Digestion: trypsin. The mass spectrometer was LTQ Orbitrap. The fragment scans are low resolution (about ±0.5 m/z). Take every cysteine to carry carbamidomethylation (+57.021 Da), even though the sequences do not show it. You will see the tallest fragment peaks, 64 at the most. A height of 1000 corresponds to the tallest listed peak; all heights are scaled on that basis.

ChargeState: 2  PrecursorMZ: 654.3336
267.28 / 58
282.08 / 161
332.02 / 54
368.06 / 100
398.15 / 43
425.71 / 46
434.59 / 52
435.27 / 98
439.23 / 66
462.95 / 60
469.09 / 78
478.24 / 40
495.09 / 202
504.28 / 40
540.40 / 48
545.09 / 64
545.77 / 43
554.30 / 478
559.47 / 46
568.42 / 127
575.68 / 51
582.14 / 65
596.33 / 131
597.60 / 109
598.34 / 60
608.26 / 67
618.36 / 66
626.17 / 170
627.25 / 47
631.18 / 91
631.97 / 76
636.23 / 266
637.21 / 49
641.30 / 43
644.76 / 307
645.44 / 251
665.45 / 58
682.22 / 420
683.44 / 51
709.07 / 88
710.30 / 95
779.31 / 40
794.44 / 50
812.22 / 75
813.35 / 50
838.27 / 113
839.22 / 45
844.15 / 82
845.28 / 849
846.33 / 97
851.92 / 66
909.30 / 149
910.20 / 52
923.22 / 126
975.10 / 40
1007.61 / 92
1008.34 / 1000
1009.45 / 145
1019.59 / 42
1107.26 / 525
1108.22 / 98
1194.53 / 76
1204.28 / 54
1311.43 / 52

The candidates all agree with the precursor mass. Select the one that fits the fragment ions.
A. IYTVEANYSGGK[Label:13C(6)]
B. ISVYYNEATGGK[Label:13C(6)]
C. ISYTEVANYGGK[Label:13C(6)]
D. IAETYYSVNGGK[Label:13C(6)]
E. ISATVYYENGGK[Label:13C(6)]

B; ISVYYNEATGGK[Label:13C(6)]. Matched b and y ions per candidate: 4 for A, 14 for B, 5 for C, 3 for D and 5 for E.

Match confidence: 99%
Peak labels: b3-H2O+ at 282.08 | y4+ at 368.06 | y5+ at 439.23 | y10++ at 554.30 | y11++ at 597.60 | b5-H2O+ at 608.26 | b5+ at 626.17 | b5+ isotope at 627.25 | p-H2O++ at 645.44 | y7+ at 682.22 | y8+ at 845.28 | y8+ isotope at 846.33 | b8-NH3+ at 923.22 | y9+ at 1008.34 | y9+ isotope at 1009.45 | y10+ at 1107.26 | y10+ isotope at 1108.22 | y11+ at 1194.53